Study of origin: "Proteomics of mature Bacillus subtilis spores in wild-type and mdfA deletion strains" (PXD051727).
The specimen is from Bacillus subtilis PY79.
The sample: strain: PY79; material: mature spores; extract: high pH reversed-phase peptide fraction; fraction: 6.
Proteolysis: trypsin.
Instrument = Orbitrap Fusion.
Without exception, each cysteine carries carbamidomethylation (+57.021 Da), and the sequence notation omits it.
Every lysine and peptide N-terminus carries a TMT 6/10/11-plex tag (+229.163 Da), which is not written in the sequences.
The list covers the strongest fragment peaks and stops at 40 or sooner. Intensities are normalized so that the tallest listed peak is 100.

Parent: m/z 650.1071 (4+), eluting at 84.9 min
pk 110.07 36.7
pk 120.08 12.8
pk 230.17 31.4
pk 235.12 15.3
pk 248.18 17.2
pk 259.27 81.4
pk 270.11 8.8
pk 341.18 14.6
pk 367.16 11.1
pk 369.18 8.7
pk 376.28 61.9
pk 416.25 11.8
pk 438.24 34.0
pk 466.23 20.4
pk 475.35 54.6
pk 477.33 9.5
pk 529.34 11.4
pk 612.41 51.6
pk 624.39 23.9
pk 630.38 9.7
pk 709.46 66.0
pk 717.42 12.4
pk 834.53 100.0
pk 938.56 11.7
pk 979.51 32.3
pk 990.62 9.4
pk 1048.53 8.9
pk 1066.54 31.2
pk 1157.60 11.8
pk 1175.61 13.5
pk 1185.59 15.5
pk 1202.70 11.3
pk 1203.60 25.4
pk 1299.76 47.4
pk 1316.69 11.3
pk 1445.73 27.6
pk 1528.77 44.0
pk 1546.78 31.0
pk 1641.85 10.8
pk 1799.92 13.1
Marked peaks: 709.46 y4; 376.28 y1; 475.35 y2; 612.41 y3; 1528.77 b11-H2O; 110.07 immonium H; 979.51 b6; 230.17 intact tag; 1066.54 b7; 1546.78 b11; 1445.73 b10; 1203.60 b8; 1185.59 b8-H2O; 235.12 int PH; 1175.61 a8; 1799.92 b14-H2O; 120.08 immonium F; 717.42 b4; 416.25 b1; 938.56 y7; 529.34 b2; 1316.69 b9; 1641.85 b12-H2O; 630.38 b3; 1048.53 b7-H2O
Best match: WITSFN(+0.98)SHLETLASAPHVK
How sure: 98%
Error: -2.4 ppm
Explained intensity: 61%
Bonds covered: 15 of 18
Species: Bacillus subtilis